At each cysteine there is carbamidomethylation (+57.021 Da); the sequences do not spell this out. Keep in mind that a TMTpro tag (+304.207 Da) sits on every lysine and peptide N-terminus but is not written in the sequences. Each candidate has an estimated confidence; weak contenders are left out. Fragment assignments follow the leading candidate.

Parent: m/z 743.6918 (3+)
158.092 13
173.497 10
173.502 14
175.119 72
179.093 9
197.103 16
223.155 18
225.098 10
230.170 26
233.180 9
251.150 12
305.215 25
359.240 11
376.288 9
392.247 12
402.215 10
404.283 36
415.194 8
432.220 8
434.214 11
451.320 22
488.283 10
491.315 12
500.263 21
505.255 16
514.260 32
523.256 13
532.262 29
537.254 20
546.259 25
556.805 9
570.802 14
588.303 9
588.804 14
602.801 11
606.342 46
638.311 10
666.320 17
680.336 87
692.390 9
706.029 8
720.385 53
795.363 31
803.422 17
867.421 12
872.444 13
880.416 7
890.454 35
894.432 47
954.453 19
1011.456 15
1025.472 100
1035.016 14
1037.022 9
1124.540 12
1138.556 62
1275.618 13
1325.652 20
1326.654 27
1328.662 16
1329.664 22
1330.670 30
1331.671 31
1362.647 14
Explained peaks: 158.092 [y1-NH3] | 175.119 [y1] | 197.103 [internal-SH-CO] | 223.155 [internal-HL-CO] | 225.098 [internal-SH] | 251.150 [internal-HL] | 305.215 [whole tag] | 376.288 [a1] | 404.283 [b1] | 415.194 [y3-NH3] | 432.220 [y3] | 491.315 [b2] | 537.254 [b7-H2O++] | 546.259 [b7++] | 602.801 [b8++] | 606.342 [b3] | 638.311 [y10++] | 680.336 [y5] | 692.390 [a4] | 720.385 [b4] | 795.363 [y6] | 803.422 [b5-CH4SO] | 867.421 [b5] | 890.454 [b6-CH4SO] | 894.432 [y7] | 954.453 [b6] | 1025.472 [y8] | 1138.556 [y9] | 1275.618 [y10] | 1362.647 [y11]
Hits:
- VSDNM[+15.9949]SHLMVDFTQER | 99%
Chemical formula: C87[13C]7H150N24[15N]2O32S2; Precursor error: +0.4 ppm; Matched intensity: 61%; Cleavages seen: 13 of 15; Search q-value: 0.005; From protein: Fibronectin type III and SPRY domain-containing protein 1 (Fsd1, A0A9K3Y875); Measured neutral mass: 2228.054 Da

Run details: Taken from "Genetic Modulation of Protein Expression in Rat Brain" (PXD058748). Species: Rattus norvegicus. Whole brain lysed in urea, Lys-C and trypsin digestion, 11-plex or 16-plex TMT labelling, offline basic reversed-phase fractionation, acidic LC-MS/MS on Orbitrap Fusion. The sample: material: whole brain. The protein sample was treated with trypsin for digestion. Fragmentation: HCD; instrument: Orbitrap Fusion.